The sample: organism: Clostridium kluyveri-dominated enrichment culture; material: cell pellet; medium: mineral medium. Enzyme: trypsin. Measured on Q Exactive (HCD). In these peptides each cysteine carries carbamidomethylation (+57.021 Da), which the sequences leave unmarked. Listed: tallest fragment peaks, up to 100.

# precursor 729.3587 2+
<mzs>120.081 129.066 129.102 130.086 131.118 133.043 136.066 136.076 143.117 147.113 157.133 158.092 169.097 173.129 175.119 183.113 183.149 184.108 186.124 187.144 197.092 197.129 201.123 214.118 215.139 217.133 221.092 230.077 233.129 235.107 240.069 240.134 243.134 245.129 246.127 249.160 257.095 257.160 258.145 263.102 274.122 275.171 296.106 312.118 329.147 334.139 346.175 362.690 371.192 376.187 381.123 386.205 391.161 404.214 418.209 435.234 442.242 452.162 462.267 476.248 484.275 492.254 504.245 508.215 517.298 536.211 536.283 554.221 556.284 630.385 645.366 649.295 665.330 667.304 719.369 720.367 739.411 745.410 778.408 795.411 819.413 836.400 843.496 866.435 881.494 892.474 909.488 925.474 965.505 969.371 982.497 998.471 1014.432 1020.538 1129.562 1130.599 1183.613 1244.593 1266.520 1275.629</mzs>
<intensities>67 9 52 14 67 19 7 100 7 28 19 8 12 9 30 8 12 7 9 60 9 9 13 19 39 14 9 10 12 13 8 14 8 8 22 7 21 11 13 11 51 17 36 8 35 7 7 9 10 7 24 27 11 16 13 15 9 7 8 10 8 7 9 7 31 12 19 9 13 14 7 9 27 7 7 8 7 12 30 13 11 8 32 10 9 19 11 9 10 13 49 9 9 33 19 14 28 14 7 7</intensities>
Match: VNDFGFIETPYR - confident, 99%
Precursor mass error: +2.9 ppm
Share of listed intensity explained: 29%
Cleavages seen: 9 of 11
Neutral mass: 1456.703 Da
Order not fixed by the main ion series: V1-N2, P10-Y11
Fragment ions:
| m/z | ion |
|---|---|
| 120.081 | immonium F |
| 136.076 | immonium Y |
| 158.092 | y1-17 |
| 175.119 | y1 |
| 186.124 | a2 |
| 197.092 | b2-17 |
| 214.118 | b2 |
| 312.118 | b3-17 |
| 329.147 | b3 |
| 418.209 | y3-17 |
| 435.234 | y3 |
| 536.283 | y4 |
| 556.284 | y9-18^2+ |
| 665.330 | y5 |
| 778.408 | y6 |
| 925.474 | y7 |
| 982.497 | y8 |
| 1129.562 | y9 |
| 1244.593 | y10 |